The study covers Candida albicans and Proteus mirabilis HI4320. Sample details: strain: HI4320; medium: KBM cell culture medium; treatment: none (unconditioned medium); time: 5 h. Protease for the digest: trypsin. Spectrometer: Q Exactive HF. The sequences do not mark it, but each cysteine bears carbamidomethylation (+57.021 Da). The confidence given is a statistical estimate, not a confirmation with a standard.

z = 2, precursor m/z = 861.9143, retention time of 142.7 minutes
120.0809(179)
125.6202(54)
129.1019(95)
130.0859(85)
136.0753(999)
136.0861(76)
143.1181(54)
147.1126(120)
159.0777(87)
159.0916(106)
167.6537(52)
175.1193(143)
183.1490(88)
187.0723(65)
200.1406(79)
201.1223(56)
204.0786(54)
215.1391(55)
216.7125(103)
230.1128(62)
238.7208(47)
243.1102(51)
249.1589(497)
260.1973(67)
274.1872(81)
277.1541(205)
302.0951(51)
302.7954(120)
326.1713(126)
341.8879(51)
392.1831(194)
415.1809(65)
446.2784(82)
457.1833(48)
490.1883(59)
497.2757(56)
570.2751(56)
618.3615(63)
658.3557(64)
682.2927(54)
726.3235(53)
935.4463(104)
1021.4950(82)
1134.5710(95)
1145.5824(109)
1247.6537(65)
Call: YLDADPIDSDTAWLK, probability 0.99
Modified residues: none
Chemical formula: C78H115N17O27
Calculated mass: 1721.8148 Da
Mass error: -0.5 ppm
Intensity explained: 60%
Protein match: Amidohydrolase (PMI0635, B4ESX5)
Residues: 122-136
Organism: Proteus mirabilis
Observed mass: 1721.814 Da
Marked peaks:
y1-H2O	129.10
y1-NH3	130.09
imm. Y	136.08
y1	147.11
internal DA-CO	159.08
imm. W	159.09
internal DA	187.07
a2	249.16
y2	260.20
b2	277.15
internal DPI	326.17
b3	392.18
internal LDAD	415.18
y3	446.28
y5	618.36
y8	935.45
y10	1145.58